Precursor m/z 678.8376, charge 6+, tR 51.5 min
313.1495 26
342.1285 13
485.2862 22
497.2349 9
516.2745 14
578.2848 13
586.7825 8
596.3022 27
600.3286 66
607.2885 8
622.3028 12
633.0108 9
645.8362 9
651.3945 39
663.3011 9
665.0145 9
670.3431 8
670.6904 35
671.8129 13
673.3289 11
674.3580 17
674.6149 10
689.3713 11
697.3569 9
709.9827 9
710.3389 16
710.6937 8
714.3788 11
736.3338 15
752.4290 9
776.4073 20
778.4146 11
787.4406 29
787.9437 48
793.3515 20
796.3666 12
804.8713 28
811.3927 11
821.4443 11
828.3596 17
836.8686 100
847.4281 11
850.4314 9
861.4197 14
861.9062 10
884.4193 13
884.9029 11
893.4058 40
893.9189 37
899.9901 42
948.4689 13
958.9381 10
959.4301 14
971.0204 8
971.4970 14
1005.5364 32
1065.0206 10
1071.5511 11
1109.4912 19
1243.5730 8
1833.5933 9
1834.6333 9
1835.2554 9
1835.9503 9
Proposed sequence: AAPQSPSVPKKPGPPVLSSDPNMLSNEEAGHHFEQM[+15.9949]LK
Match confidence: 0.90
PTMs: oxidation on M36 | Chemical formula: C177H279N49O57S2 | Precursor mass error: -1.5 ppm | Cleavages seen: 10 of 37 | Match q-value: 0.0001 | Protein: Nuclear pore complex protein Nup155 (NUP155, O75694) | Protein positions: 988-1025 | Species: Homo sapiens
Marked peaks: int. PQS = 313.1495 | int. PQSPS = 497.2349 | int. PQSPSV = 596.3022 | y5-CH4SO = 600.3286 | y10²⁺ = 607.2885 | y11-NH3²⁺ = 663.3011 | y11²⁺ = 671.8129 | y18³⁺ = 709.9827 | y12²⁺ = 736.3338 | y13²⁺ = 793.3515 | y14-CH4SO²⁺ = 804.8713 | y6 = 811.3927 | y14-NH3²⁺ = 828.3596 | y14²⁺ = 836.8686 | y15-H2O²⁺ = 884.4193 | y15-NH3²⁺ = 884.9029 | y15²⁺ = 893.4058 | y7 = 948.4689 | y16²⁺ = 958.9381 | b20²⁺ = 971.0204

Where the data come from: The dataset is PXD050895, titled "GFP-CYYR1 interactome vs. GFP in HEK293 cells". Organism(s): Homo sapiens. Experimental condition: strain: HEK293; material: cell lysate; extract: GFP-Trap affinity pull-down. Digest: trypsin. Instrument = Q Exactive HF-X; fragmentation = HCD.